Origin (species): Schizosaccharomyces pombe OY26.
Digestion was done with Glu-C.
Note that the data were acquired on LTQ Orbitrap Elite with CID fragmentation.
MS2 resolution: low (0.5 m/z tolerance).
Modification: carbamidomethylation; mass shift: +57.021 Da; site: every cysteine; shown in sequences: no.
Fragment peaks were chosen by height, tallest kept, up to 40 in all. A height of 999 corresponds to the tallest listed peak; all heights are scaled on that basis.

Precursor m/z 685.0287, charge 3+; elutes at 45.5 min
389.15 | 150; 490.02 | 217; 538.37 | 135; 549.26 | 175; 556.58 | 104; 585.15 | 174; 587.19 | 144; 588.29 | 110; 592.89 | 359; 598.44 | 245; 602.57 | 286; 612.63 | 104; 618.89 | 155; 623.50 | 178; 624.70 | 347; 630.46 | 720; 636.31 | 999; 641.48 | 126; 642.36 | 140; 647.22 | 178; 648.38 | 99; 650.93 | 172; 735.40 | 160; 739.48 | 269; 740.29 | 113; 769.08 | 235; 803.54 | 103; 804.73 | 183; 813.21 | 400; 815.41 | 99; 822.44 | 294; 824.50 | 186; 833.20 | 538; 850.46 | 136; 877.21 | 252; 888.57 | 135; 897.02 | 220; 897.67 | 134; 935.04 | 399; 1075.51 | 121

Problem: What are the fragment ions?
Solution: y3 (389.15), y6 (735.40), y7 (850.46), y8^2 (490.02), y12^2 (739.48), y13^2 (813.21), y14^2 (877.21), y14^3 (585.15), y15^3 (623.50), y16^3 (647.22), b9 (1075.51), b13^2 (769.08), b14^2 (833.20), b15^2 (897.02), b16^3 (636.31), b7-17 (815.41), b11-18^2 (650.93), b9^2 or y9-18^2 (538.37), b10^2 or y10-18^2 (602.57)

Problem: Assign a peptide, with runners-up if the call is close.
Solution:
* NADKFKQQDKDFAKKLE | 99%

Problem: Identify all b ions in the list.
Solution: b9, b13, b14, b15 and b16.

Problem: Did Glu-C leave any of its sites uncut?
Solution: No missed sites.

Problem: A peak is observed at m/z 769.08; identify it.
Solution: Ion b13^2 is the peak at m/z 769.08: the first 13 residues (NADKFKQQDKDFA), charge 2+.